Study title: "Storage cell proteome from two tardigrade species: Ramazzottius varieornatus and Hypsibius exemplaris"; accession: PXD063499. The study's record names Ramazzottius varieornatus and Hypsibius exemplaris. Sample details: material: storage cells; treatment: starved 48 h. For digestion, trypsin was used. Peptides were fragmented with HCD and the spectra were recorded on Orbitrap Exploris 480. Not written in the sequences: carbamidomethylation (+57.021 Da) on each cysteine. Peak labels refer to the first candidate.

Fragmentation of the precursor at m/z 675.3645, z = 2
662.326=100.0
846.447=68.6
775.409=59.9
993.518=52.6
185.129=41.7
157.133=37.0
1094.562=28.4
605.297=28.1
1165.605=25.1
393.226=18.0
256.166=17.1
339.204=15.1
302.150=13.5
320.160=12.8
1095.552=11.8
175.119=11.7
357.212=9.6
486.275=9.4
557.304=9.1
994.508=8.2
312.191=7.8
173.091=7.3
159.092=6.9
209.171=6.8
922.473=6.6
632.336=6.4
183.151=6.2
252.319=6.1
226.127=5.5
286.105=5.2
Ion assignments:
175.12: y1+
393.23: y3+
605.30: y5+
662.33: y6+
775.41: y7+
846.45: y8+
993.52: y9+
1094.56: y10+
1165.61: y11+
185.13: b2+
256.17: b3+
357.21: b4+
339.20: b4-H2O+
486.28: b5-H2O+
557.30: b6-H2O+
157.13: a2+
173.09: internal-AT
302.15: internal-ATF-H2O
320.16: internal-ATF
Peptide candidates: {"ALATFALGPDAFR": "99%"}
Modified residues: none | Elemental formula: C63H96N16O17 | Calculated monoisotopic mass: 1348.7139 Da | Error: +0.4 ppm | Matched intensity: 88% | Protein match: Cytochrome b5 heme-binding domain-containing protein (RvY_11777-1, A0A1D1VHB0) | Residues: 140-152 | Taxon: Ramazzottius varieornatus | Observed mass: 1348.714 Da